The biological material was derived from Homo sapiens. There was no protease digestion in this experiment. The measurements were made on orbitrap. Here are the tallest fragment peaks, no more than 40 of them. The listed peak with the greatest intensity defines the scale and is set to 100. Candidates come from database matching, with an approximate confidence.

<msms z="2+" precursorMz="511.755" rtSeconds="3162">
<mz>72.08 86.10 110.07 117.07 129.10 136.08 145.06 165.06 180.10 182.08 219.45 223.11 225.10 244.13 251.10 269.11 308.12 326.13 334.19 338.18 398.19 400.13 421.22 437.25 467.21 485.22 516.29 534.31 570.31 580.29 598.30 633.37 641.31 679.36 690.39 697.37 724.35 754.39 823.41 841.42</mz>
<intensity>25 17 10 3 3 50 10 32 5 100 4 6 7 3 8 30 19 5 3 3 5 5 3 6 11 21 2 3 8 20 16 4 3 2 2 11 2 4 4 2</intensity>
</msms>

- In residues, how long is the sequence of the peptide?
  It has 9 residues.

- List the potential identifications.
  {"LM[+15.9949]HSIVGSY": "99%"}

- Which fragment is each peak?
  V immonium: 72.08
L/I immonium: 86.10
H immonium: 110.07
int. GS-CO: 117.07
Y immonium: 136.08
int. GS: 145.06
y_1: 182.08
int. HS: 225.10
int. VGS: 244.13
y_2-H2O: 251.10
y_2: 269.11
y_3-H2O: 308.12
y_3: 326.13
b_3-CH4SO: 334.19
int. HSI: 338.18
b_3: 398.19
b_8++: 421.22
int. HSIV: 437.25
b_4-H2O: 467.21
b_4: 485.22
b_5-CH4SO: 534.31
a_5: 570.31
b_5-H2O: 580.29
b_5: 598.30
b_6-CH4SO: 633.37
b_6-H2O: 679.36
b_7-CH4SO: 690.39
b_6: 697.37
b_7: 754.39
b_8-H2O: 823.41
b_8: 841.42

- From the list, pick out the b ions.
  b3, b4, b5, b6, b7 and b8.

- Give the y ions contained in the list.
  y1, y2 and y3.

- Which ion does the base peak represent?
  Peak at m/z 182.08, assigned y_1: the last residue (Y), charge 1+.

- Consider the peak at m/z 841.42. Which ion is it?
  m/z: 841.42 | Ion: b_8 | Description: the first 8 residues (LMHSIVGS), charge 1+